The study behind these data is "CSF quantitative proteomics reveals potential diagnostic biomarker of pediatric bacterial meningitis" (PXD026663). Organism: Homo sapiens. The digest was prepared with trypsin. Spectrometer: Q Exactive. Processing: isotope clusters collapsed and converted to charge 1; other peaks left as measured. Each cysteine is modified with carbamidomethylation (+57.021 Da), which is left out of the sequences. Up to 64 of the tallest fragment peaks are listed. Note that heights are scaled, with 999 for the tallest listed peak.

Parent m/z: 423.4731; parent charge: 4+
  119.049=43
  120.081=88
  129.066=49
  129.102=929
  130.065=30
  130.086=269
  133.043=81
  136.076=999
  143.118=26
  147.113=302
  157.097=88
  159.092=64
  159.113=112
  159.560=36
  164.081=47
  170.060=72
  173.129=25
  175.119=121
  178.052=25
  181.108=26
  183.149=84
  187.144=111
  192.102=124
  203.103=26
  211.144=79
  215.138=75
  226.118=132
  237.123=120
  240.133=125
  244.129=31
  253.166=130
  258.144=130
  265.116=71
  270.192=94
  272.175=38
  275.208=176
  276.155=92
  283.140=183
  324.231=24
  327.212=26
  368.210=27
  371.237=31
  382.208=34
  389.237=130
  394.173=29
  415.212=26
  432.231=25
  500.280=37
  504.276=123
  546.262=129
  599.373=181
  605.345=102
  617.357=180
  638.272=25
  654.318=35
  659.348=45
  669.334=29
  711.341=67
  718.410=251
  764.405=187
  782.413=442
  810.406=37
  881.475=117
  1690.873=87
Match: LRTEGD[-18.0106]GVYTLNDKK - 0.85
PTMs: dehydration on D6
Chemical formula: C73H119N21O25
Theoretical neutral mass: 1689.8686 Da
Explained intensity: 57%
Backbone bonds with an ion: 11 of 14
Residues the ladder does not order: L1-R2, G5-D6, N12-D13
Matched peaks: 129.102 = y1-H2O; 130.086 = y1-NH3; 136.076 = imm Y; 147.113 = y1; 244.129 = y4-NH3++; 253.166 = b2-NH3; 270.192 = b2; 275.208 = y2; 371.237 = b3; 432.231 = y7-H2O++; 500.280 = b4; 504.276 = y4; 617.357 = y5; 654.318 = b6; 711.341 = b7; 718.410 = y6; 782.413 = a8; 810.406 = b8; 881.475 = y7; 1690.873 = p